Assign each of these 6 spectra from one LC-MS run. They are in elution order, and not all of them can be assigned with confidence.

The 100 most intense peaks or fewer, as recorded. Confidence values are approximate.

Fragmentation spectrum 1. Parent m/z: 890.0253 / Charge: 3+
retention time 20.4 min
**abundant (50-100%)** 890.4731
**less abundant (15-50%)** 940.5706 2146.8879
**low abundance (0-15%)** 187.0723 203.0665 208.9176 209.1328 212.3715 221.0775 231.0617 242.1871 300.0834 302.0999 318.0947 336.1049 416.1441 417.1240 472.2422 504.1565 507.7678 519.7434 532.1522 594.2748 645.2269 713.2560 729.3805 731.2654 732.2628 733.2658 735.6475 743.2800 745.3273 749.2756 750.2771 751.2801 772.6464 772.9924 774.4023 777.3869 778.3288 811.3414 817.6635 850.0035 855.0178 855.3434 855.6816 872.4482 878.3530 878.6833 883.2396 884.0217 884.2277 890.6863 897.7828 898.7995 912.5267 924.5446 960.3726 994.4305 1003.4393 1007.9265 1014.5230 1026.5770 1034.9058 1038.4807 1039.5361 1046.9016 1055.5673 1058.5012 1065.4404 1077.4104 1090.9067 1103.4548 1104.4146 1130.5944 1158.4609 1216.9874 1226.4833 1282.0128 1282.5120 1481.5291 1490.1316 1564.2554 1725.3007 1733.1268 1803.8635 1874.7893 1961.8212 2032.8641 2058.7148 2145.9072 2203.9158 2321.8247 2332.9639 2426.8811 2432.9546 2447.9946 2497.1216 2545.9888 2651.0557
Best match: IKDDEKEAEEGEDDRDSANGEDDS
Confidence in the match: 0.99
Lower-ranked matches: -
Chemical formula: C102H158N30O54
What each peak is: y2 +DS = 221.0775 | y3 +D = 336.1049 | y14 = 1481.5291 | y22 = 2426.8811 | b2 +IK = 242.1871 | b4 +DD = 472.2422 | b6 +EK = 729.3805 | b9 +EAE = 1058.5012 | b10 2+ +E = 594.2748 | b16 = 1874.7893 | b17 +S = 1961.8212 | b18 +A = 2032.8641 | b19 +N = 2146.8879 | b20 +G = 2203.9158 | b21 +E = 2332.9639 | b22 +D = 2447.9946 | b23 2+ +D = 1282.0128 | y2-H2O = 203.0665 | y3-H2O = 318.0947 | y5-H2O = 504.1565 | b18-H2O 2+ = 1007.9265 | b19-NH3 2+ = 1065.4404 | b21-NH3 2+ = 1158.4609 | b23-NH3 = 2545.9888 | precursor-H2O 3+ = 884.0217 | EG internal = 187.0723 | DD internal = 231.0617 | GED internal = 302.0999 | NGED internal = 416.1441 | GEDD internal = 417.1240

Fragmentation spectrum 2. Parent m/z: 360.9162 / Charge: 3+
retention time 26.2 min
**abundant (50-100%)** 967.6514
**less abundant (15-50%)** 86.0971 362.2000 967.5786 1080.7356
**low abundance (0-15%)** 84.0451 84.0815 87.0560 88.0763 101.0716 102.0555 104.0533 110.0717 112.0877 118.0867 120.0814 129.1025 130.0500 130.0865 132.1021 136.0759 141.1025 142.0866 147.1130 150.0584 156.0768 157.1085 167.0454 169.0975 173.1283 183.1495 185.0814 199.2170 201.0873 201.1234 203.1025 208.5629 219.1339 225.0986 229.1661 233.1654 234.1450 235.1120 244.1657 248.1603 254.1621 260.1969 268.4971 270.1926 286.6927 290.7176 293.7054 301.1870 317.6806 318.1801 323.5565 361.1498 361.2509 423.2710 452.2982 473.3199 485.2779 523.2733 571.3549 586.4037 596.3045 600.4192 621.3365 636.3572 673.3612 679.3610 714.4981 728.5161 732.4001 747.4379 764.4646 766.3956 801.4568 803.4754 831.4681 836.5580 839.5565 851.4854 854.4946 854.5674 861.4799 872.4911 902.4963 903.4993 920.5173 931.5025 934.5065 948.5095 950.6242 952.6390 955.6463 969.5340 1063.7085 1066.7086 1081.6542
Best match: LPRKLGRKL
Confidence in the match: 0.50
Lower-ranked matches: -
What each peak is: y1 +L = 132.1021 | y2 +K = 260.1969 | y4 +GR = 473.3199 | y5 +L = 586.4037 | y5 2+ = 293.7054 | y6 +K = 714.4981 | y8 +PR = 967.6514 | y8-NH3 = 950.6242 | a2 = 183.1495 | precursor = 1080.7356 | PR internal = 254.1621 | imm. K-NH3 = 84.0815 | imm. L/I = 86.0971 | imm. R-NH3 = 112.0877

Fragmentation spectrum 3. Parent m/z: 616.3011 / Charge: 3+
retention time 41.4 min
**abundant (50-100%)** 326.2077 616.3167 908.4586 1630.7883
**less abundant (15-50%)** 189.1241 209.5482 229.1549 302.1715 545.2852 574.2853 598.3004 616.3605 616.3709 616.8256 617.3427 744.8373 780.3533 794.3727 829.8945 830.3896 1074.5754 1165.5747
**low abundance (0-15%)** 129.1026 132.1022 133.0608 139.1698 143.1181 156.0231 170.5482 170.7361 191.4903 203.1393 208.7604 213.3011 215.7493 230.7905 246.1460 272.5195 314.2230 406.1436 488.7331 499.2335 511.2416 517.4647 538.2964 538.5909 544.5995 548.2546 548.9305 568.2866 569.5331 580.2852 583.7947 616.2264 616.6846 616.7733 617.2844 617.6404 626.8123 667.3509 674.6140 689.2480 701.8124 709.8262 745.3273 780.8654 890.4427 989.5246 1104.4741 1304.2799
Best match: not identified

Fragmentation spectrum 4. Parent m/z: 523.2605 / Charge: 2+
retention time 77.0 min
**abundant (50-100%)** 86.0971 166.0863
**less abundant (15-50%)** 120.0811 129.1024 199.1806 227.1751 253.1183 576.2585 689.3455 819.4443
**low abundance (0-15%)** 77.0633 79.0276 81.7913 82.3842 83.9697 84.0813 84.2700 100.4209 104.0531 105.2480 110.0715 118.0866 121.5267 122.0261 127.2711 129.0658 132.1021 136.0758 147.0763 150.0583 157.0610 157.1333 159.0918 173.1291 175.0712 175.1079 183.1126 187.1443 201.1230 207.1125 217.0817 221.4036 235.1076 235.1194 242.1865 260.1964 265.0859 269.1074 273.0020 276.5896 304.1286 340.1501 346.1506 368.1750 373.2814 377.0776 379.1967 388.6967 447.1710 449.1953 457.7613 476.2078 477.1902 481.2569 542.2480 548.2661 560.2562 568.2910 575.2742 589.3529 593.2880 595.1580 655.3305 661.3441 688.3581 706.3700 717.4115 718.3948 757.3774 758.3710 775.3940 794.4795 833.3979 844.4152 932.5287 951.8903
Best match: QPHMVLSSF
Confidence in the match: 0.90
Lower-ranked matches: -
Chemical formula: C47H72N12O13S
What each peak is: y1 +F = 166.0863 | y2 +S = 253.1183 | y3 +S = 340.1501 | b5 = 593.2880 | b6 +L = 706.3700 | y2-H2O = 235.1076 | b3-NH3 = 346.1506 | b4-H2O = 476.2078 | b4-NH3 = 477.1902 | b5-H2O = 575.2742 | b5-NH3 = 576.2585 | b6-H2O = 688.3581 | b6-NH3 = 689.3455 | b7-H2O = 775.3940 | SS-CO internal = 147.0763 | SS-H2O internal = 157.0610 | LS-CO internal = 173.1291 | SS internal = 175.0712 | LS-H2O internal = 183.1126 | LS internal = 201.1230 | PH internal = 235.1194 | HM internal = 269.1074 | HMV internal = 368.1750 | HMVL internal = 481.2569 | imm. L/I = 86.0971 | imm. M = 104.0531 | imm. H = 110.0715 | imm. F = 120.0811
Likely interfering peptide: ILTESEIKL, charge 2, m/z 523.31; its peaks: y1 = 132.1021 | b2 = 227.1751 | y2 = 260.1964 | y3 = 373.2814 | y5 = 589.3529 | y6 = 718.3948 | y7 = 819.4443 | y8 = 932.5287

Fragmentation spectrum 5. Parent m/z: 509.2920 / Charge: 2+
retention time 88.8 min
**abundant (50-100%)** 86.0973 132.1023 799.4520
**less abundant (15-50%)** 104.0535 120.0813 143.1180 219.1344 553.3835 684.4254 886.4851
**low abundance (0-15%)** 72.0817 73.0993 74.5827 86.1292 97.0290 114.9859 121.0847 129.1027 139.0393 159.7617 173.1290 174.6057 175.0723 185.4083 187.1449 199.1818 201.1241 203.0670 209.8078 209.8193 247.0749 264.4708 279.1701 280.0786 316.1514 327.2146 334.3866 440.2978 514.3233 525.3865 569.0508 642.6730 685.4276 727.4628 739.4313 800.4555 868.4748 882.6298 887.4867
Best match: AVRLIMDSL
Confidence in the match: 0.95
Lower-ranked matches: -
Chemical formula: C44H80N12O13S
What each peak is: y1 +L = 132.1023 | y2 +S = 219.1344 | b3 +AVR = 327.2146 | b4 +L = 440.2978 | b5 +I = 553.3835 | b6 +M = 684.4254 | b7 +D = 799.4520 | b8 +S = 886.4851 | y2-H2O = 201.1241 | y3-H2O = 316.1514 | b8-H2O = 868.4748 | a2 = 143.1180 | a5 = 525.3865 | DS-CO internal = 175.0723 | DS internal = 203.0670 | MD internal = 247.0749 | imm. V = 72.0817 | imm. L/I = 86.0973 | imm. M = 104.0535 | b6 isotope = 685.4276 | b7 isotope = 800.4555 | b8 isotope = 887.4867

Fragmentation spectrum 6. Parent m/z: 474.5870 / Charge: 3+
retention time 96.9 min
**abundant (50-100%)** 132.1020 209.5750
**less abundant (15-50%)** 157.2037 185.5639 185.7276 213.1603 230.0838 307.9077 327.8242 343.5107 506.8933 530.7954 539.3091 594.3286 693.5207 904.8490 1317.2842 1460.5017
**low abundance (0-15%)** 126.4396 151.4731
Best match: no peptide assigned

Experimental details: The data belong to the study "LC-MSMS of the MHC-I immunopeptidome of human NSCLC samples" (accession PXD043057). Source species: Homo sapiens. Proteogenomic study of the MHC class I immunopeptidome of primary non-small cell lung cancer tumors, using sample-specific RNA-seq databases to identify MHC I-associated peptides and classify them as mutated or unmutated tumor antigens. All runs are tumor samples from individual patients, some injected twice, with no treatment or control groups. Sample details: material: lung tumor tissue; clinical group: non-small cell lung carcinoma; extract: MHC class I immunoprecipitation (W6/32), eluted peptides. Note that the peptides were measured with no protease digestion. The instrument used was orbitrap.